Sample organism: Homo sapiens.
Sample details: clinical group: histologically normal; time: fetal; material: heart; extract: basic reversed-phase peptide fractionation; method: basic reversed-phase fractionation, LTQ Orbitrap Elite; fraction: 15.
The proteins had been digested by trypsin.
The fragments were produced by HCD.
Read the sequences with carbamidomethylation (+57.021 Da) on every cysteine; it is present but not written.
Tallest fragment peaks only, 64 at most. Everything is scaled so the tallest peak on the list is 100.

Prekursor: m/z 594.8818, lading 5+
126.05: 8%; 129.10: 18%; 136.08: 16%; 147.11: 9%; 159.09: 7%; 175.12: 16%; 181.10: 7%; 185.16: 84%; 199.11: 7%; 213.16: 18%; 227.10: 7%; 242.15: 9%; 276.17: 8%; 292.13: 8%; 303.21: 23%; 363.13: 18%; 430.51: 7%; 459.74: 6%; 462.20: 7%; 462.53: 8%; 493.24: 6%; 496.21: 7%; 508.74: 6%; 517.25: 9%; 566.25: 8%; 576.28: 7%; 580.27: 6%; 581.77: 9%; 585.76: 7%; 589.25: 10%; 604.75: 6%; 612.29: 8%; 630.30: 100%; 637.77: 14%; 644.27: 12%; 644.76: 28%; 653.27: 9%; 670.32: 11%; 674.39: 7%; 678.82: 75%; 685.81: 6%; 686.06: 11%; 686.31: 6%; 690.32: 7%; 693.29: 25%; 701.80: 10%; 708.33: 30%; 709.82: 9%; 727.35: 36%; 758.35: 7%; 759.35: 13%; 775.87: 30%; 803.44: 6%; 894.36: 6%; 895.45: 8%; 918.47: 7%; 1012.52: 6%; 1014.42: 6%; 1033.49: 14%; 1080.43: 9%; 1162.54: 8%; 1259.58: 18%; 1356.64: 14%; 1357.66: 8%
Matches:
1. VIQWCTHHKDDPPPPEDDENKEKR - 99%
Modifications: only the fixed ones; Precursor error: -0.0 ppm; Bond coverage: 12 of 23; Protein: S-phase kinase-associated protein 1 (SKP1, P63208); Species: Homo sapiens; Measured neutral mass: 2969.373 Da
Ion assignments:
  159.09 W immonium
  175.12 y1
  185.16 a2
  199.11 internal PE-CO
  213.16 b2
  227.10 internal PE
  242.15 internal IQ
  303.21 y2
  459.74 y7^2
  496.21 internal HKDD
  508.74 y8-NH3^2
  517.25 y8^2
  581.77 y9^2
  630.30 y10^2
  674.39 y5
  678.82 y11^2
  727.35 y12^2
  759.35 b12^2
  775.87 y13^2
  803.44 y6
  918.47 y7
  1033.49 y8
  1162.54 y9
  1259.58 y10
  1356.64 y11